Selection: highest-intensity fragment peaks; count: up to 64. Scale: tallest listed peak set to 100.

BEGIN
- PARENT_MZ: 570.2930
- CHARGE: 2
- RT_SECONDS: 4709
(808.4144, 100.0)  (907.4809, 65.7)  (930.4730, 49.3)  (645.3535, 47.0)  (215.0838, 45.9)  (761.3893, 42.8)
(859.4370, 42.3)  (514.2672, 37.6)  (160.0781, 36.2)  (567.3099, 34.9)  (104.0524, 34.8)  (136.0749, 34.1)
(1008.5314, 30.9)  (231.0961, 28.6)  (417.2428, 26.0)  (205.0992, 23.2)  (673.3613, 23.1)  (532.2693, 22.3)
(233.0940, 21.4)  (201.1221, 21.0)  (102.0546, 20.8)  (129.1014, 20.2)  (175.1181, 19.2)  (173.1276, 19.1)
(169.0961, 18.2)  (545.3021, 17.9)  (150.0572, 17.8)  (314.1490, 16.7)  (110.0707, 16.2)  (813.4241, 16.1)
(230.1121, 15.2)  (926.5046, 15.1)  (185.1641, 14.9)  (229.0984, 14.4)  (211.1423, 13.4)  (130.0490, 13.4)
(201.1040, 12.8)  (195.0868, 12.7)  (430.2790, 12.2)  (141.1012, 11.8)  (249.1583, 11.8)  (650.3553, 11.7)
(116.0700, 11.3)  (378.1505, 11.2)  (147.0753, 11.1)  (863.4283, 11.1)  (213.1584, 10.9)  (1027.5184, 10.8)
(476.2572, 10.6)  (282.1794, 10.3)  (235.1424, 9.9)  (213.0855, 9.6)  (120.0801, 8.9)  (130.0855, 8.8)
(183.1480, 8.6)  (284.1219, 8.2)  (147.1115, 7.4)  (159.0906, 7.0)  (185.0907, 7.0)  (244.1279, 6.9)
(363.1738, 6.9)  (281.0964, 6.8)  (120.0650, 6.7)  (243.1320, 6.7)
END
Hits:
* MTVYIDLER (confidence 0.99)
Modifications: none
Mass error: +1.9 ppm
Bond coverage: 7 of 8
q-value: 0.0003
Species: Blautia producta
Residues the ladder does not order: L7-E8
Assigned peaks:
* 102.0546 = immonium E
* 104.0524 = immonium M
* 136.0749 = immonium Y
* 173.1276 = internal-TV-CO
* 175.1181 = y(1)
* 201.1221 = internal-TV
* 205.0992 = a(2)
* 215.0838 = b(2)-H2O
* 233.0940 = b(2)
* 243.1320 = internal-LE
* 314.1490 = b(3)-H2O
* 417.2428 = y(3)
* 532.2693 = y(4)
* 645.3535 = y(5)
* 808.4144 = y(6)
* 907.4809 = y(7)
* 1008.5314 = y(8)
Probable co-eluting peptide: GHPALGLDPMM [z=2] - y(1) 150.0572, b(2) 195.0868, y(2) 281.0964, b(4) 363.1738, y(3) 378.1505, b(5) 476.2572, b(8) 761.3893

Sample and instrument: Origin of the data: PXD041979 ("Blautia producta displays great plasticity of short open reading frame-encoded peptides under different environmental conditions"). Sample: Blautia producta ATCC 27340 = DSM 2950. Sample details: strain: DSM 2950; genome: CP039126; material: cells; time: exponential phase; medium: YCFA; extract: low-molecular-weight fraction, basic depletion (ACN/TEAB). Digest: trypsin. Fragmentation technique: HCD.